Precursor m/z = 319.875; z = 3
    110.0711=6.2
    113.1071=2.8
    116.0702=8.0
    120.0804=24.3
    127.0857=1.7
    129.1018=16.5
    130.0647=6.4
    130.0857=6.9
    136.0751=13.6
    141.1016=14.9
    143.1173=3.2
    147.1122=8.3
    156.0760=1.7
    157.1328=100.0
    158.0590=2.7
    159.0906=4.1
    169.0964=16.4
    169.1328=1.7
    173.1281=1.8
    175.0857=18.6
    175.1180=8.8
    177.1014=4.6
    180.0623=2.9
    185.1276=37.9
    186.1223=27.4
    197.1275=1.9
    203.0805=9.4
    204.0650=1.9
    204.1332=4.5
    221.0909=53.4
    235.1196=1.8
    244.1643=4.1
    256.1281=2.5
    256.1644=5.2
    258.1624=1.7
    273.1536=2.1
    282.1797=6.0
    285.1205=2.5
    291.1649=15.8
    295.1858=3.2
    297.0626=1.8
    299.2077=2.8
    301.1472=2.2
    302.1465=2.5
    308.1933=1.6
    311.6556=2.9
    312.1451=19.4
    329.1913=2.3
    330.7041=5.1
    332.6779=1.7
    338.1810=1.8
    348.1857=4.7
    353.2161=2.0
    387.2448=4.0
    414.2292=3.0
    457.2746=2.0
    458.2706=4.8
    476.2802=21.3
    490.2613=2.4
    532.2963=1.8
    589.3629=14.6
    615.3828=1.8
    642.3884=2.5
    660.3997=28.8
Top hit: LALAIK[Carbamidomethyl]SGK
Probability correct: 75%
Also possible: none of these (25%)
Measured neutral mass: 956.603 Da
Peak assignments: 129.10 -> y1-H2O; 130.09 -> y1-NH3; 147.11 -> y1; 157.13 -> a2; 185.13 -> b2; 186.12 -> y2-H2O; 204.13 -> y2; 256.16 -> ALA internal; 273.15 -> y3-H2O; 282.18 -> y8+++; 291.16 -> y3; 295.19 -> y5++; 299.21 -> IK[Carbamidomethyl] internal; 330.70 -> y6++; 387.24 -> y7++; 457.27 -> AIK[Carbamidomethyl]S internal; 458.27 -> y4-H2O; 476.28 -> y4; 589.36 -> y5; 642.39 -> y6-H2O; 660.40 -> y6

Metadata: The sample was prepared from Saccharomycopsis capsularis. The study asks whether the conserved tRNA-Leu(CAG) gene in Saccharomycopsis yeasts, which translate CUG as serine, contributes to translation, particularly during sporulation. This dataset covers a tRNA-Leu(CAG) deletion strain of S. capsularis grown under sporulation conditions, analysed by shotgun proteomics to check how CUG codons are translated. Experimental condition: strain: NRRL Y-17639; genotype: tRNA-Leu(CAG) deletion; material: cells; treatment: sporulation condition; medium: YM agar; time: 24 days at 25 °C. Protease: trypsin. MS instrument: Q Exactive | fragmentation: HCD.